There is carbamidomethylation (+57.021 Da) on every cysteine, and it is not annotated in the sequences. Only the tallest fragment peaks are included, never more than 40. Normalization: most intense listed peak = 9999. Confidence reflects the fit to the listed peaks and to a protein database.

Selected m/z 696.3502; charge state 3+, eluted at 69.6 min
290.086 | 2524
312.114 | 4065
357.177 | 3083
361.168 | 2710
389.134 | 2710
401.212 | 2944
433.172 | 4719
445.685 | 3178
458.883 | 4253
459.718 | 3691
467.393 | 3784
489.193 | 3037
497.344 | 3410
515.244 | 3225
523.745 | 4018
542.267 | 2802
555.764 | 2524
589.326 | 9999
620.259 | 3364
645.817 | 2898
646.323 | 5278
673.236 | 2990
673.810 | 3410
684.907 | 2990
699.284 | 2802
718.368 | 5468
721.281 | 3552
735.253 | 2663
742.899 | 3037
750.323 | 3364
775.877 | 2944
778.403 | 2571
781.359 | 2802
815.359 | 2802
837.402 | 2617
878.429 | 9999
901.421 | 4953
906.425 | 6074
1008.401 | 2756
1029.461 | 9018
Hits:
#1 SGESKPWEQVLQEAVGTNK 0.60
#2 something else 0.40
Observed mass: 2086.029 Da
Assigned peaks: y6+ at 589.326 | y7+ at 718.368 | b8+ at 901.421 | b9+ at 1029.461 | b9++ at 515.244 | y4-H2O+ at 401.212 | b10-H2O++ at 555.764 | int(EQV) at 357.177

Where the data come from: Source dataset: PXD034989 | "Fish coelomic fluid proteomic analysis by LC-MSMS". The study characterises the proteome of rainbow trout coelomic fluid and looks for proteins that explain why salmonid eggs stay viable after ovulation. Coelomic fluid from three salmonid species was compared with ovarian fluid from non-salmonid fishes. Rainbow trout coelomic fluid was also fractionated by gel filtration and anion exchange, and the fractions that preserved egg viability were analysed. Enzymatic digestion was performed using trypsin. Spectrometer: timsTOF Pro.